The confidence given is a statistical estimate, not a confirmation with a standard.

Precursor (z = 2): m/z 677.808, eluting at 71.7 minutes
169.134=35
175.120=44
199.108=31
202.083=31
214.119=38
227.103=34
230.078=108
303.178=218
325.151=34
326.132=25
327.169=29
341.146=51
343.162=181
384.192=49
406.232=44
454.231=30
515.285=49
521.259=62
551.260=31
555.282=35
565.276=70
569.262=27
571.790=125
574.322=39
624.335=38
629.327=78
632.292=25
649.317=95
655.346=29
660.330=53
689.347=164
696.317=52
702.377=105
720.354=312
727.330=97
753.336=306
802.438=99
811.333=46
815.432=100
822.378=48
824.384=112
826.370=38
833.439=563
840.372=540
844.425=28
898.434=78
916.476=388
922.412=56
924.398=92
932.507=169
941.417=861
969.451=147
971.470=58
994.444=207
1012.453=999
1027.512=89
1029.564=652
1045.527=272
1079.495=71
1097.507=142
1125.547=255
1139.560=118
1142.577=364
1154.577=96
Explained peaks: y1 +R at 175.120, y2 +Q at 303.178, y4 +FD at 565.276, y5 +M at 696.317, y6 +G at 753.336, y7 +S at 840.372, y8 +T at 941.417, y9 +A at 1012.453, y10 +L at 1125.547, b2 +ND at 230.078, b3 +L at 343.162, y8-NH3 at 924.398, y9-H2O at 994.444, b3-H2O at 325.151, b3-NH3 at 326.132, a2 at 202.083
Potential peptides: {"NDLATSGMFDQR": 0.99}
Calculated mass: 1353.5983 Da; Bond coverage: 9 of 11; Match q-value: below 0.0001; Neutral mass: 1353.601 Da

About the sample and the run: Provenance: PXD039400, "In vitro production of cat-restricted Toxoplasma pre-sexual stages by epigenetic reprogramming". The study's record names Homo sapiens and Toxoplasma gondii RH. Enzymatic digestion was performed using trypsin. MS instrument: Q Exactive HF.